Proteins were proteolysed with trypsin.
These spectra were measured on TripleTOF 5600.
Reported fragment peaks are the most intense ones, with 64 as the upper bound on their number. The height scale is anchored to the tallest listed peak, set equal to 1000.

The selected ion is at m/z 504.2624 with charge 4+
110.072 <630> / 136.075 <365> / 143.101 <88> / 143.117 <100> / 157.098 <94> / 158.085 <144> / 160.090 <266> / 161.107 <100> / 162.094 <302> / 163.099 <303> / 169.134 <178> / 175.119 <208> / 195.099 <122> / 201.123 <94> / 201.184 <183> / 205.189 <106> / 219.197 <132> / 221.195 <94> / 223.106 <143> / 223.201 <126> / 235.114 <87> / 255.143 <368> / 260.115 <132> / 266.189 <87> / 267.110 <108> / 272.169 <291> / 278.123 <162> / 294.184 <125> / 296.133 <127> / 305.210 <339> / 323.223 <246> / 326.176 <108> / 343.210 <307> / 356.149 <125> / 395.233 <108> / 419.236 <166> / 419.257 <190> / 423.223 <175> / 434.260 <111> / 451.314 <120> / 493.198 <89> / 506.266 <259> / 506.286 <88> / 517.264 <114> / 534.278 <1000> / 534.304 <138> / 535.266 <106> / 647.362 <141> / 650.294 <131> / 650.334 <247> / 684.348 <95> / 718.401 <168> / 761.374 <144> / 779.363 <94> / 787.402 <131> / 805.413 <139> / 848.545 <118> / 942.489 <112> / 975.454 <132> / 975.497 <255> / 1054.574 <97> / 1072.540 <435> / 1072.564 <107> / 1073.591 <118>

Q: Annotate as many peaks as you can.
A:
110.07: Imm-H
136.08: Imm-Y
175.12: y(1)+
255.14: y(2)-NH3+
272.17: y(2)+
278.12: int(ASH-H2O)
296.13: int(ASH)
305.21: tag ion
326.18: y(3)-NH3+
343.21: y(3)+
419.26: b(1)+
423.22: int(PPVE)
506.27: y(4)+
506.29: a(2)+
517.26: b(2)-NH3+
534.28: b(2)+
647.36: b(3)+
650.33: y(6)+
684.35: y(13)++
718.40: b(4)+
779.36: y(7)+
942.49: b(6)+
975.50: y(9)+
1072.54: y(10)+

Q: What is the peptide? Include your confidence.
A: [iTRAQ8plex]-NDIASHPPVEGSYAPR
Assignment confidence: 0.99

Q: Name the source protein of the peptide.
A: Staphylococcal nuclease domain-containing protein (SND1, A0ABI7WSD9), residues 716 to 731.

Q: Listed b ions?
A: b1, b2, b3, b4 and b6.

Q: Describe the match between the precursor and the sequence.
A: The calculated m/z comes out at 504.2628, for an error of -0.9 ppm.

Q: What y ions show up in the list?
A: y1, y2, y3, y4, y6, y7, y9, y10 and y13.